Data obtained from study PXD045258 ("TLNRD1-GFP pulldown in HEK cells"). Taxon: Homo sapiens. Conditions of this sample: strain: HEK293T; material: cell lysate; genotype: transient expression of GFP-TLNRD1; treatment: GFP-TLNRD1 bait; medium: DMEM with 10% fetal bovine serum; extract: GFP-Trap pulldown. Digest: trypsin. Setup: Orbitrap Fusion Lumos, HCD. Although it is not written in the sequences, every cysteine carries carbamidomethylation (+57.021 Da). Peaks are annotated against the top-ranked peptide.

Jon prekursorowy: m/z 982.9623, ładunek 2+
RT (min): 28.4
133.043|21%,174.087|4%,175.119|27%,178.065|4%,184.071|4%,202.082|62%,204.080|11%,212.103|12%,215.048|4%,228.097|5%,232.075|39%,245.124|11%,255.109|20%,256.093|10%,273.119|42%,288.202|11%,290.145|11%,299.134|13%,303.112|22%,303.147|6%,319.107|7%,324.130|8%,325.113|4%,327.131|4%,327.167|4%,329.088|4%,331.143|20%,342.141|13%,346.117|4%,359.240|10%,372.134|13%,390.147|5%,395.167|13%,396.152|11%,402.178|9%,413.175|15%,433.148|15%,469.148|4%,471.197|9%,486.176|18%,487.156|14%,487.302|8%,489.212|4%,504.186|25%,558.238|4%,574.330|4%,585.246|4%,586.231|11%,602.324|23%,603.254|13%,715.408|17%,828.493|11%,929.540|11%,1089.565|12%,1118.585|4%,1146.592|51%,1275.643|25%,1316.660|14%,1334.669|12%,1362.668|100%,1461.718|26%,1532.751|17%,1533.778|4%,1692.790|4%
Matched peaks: 1362.668 y12 | 202.082 b2 | 1146.592 y10 | 273.119 b3 | 232.075 int(AC) | 175.119 y1 | 1275.643 y11 | 504.186 b5 | 602.324 y5 | 303.112 int(ACA) | 133.043 C(cam) immonium | 331.143 int(CAV) | 255.109 b3-18 | 486.176 b5-18 | 715.408 y6 | 433.148 b4 | 487.156 b5-17 | 603.254 b6 | 1089.565 y9 | 288.202 y2 | 929.540 y8 | 828.493 y7 | 586.231 b6-17 | 204.080 int(AC-28) | 245.124 a3 | 359.240 y3 | 256.093 b3-17 | 402.178 int(ACAV) | 487.302 y4 | 319.107 int(SAC) | 585.246 b6-18 | 1692.790 y15 | 184.071 b2-18 | 174.087 a2
Best match: NSACAVSEGCTLLS(fo)QALR (confidence 90%)
PTMs: formylation on S14
Elemental formula: C78H133N25O30S2
Calculated mass: 1963.9092 Da
Precursor error: +0.5 ppm
Intensity explained: 73%
Backbone bonds with an ion: 16 of 17
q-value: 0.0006
Taxon: Homo sapiens
Precursor neutral mass: 1963.910 Da
Order not fixed by the main ion series: N1-S2